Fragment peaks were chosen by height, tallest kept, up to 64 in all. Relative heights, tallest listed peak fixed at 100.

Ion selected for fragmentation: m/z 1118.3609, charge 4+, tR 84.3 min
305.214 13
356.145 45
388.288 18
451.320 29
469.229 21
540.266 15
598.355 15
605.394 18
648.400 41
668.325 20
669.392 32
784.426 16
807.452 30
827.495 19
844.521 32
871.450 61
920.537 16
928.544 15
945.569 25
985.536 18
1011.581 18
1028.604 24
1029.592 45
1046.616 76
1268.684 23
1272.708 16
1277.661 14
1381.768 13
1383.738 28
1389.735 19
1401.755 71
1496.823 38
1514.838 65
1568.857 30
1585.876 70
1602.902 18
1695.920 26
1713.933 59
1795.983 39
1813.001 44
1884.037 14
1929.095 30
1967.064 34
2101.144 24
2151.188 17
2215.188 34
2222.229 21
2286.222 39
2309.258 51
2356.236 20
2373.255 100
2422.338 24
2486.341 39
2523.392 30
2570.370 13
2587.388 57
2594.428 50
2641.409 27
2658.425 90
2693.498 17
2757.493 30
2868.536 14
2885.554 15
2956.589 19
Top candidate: QSK(tmtpro)PVTTPEEIAQVATISANGDK(tmtpro)DIGNIISDAM(ox)K(tmtpro) 99%
Modifications: a TMTpro tag on K3, a TMTpro tag on K23, oxidation on M33 and a TMTpro tag on K34 | Molecular formula: C174[13C]21H328N44[15N]6O65S | Theoretical neutral mass: 4469.4145 Da | Precursor error: -0.0 ppm | Share of listed intensity explained: 93% | Bond coverage: 24 of 33 | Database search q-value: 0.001 | Stretches of unproven order: Q1-K3, P4-V5, P8-E9, G21-D22, K23-D24, G26-I29
Assigned peaks: 2373.255: y17, 2658.425: y20, 1046.616: b7, 1401.755: b10, 1585.876: b12, 1514.838: b11, 871.450: y5, 1713.933: b13, 2587.388: y19, 2309.258: y17-CH4SO, 2594.428: y20-CH4SO, 1029.592: b7-NH3, 356.145: int(PEE), 1813.001: b14, 648.400: b3, 2486.341: y18, 2286.222: y16, 1795.983: b14-NH3, 1967.064: b16-H2O, 2215.188: y15, 844.521: b5, 669.392: y3, 1929.095: y12, 807.452: y5-CH4SO, 1568.857: b12-NH3, 2523.392: y19-CH4SO, 2757.493: y21, 451.320: y1, 1383.738: b10-H2O, 2641.409: y20-NH3, 1695.920: b13-H2O, 945.569: b6, 2422.338: y18-CH4SO, 1028.604: b7-H2O, 2101.144: y14, 1268.684: y9, 469.229: int(PEEI), 2222.229: y16-CH4SO, 668.325: int(PEEIAQ), 2356.236: y17-NH3, 2956.589: y23, 827.495: b5-NH3, 605.394: y3-CH4SO, 2151.188: y15-CH4SO, 2693.498: y21-CH4SO, 784.426: y4, 920.537: y6-CH4SO, 1272.708: b9, 598.355: y2, 928.544: b6-NH3, 540.266: int(PEEIA), 2885.554: y22, 2868.536: y22-NH3, 1884.037: b15, 1381.768: y10, 2570.370: y19-NH3, 305.214: cleaved tag

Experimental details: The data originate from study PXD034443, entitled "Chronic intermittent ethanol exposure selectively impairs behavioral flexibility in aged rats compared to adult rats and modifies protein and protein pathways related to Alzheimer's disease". The analysed material came from Rattus norvegicus. Protease used: trypsin. Mass spectrometer: Q Exactive HF.